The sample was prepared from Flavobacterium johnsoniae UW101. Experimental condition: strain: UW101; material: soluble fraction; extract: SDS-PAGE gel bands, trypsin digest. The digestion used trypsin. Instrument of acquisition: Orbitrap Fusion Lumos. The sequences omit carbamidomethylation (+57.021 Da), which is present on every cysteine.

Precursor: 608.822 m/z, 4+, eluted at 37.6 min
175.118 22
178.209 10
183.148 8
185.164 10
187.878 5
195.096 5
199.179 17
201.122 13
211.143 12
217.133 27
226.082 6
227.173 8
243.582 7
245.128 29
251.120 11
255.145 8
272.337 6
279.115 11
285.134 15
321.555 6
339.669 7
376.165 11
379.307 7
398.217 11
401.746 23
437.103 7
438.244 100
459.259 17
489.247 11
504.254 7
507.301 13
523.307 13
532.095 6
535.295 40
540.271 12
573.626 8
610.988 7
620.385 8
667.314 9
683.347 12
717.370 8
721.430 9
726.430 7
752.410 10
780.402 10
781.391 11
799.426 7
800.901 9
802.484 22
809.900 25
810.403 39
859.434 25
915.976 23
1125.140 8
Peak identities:
y1+ +R 175.118
y7+ 802.484
y7++ 401.746
y8++ +N[Deamidated] 459.259
y9++ +K 523.307
y13++ 781.391
y14++ +G 809.900
y14+++ 540.271
y15++ +V 859.434
y16++ +I 915.976
y16+++ 610.988
b2+ +IP 211.143
b4+ +FM 489.247
y14-H2O++ 800.901
a2+ 183.148
int(PFM) 376.165
y14++ iso1 810.403
Possible peptides:
1) IPFMLIVGEEEEKN[Deamidated]GTISIRR | 99%
PTMs: deamidation on N14; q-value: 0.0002; Measured neutral mass: 2431.259 Da